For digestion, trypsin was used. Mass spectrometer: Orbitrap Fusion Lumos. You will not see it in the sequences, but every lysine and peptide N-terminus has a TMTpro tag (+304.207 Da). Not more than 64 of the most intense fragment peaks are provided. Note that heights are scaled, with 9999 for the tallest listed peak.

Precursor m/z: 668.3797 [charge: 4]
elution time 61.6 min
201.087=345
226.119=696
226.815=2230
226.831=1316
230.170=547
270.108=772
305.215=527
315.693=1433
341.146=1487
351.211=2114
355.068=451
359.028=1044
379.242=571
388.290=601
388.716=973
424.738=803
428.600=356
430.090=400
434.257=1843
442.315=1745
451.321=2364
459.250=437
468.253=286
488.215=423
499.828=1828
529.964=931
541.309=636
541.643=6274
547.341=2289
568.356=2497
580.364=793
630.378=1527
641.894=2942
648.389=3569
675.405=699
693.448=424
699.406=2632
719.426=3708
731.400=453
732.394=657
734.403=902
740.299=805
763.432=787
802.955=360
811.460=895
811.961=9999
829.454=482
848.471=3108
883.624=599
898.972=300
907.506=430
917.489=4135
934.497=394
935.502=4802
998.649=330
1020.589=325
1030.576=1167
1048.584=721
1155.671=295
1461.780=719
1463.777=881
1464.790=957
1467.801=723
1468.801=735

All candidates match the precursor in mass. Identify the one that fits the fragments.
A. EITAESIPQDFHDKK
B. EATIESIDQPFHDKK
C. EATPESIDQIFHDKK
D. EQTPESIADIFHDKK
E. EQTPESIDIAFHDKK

A, which is EITAESIPQDFHDKK. b and y ions matched in the spectrum: 19 for A, 15 for B, 9 for C, 9 for D and 9 for E.

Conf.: very strong
Fragment ions: 201.087 -> internal AE | 226.119 -> internal PQ | 305.215 -> cleaved tag | 341.146 -> internal PQD | 379.242 -> y4+++ | 434.257 -> b1+ | 442.315 -> y2++ | 451.321 -> y1+ | 488.215 -> internal PQDF | 499.828 -> y3++ | 541.643 -> y8+++ | 547.341 -> b2+ | 568.356 -> y4++ | 630.378 -> b3-H2O+ | 641.894 -> y5++ | 648.389 -> b3+ | 699.406 -> y6++ | 719.426 -> b4+ | 740.299 -> internal PQDFHD | 763.432 -> y7++ | 802.955 -> y8-H2O++ | 811.961 -> y8++ | 848.471 -> b5+ | 883.624 -> y2+ | 907.506 -> a6+ | 917.489 -> b6-H2O+ | 935.502 -> b6+ | 998.649 -> y3+ | 1020.589 -> a7+ | 1030.576 -> b7-H2O+ | 1048.584 -> b7+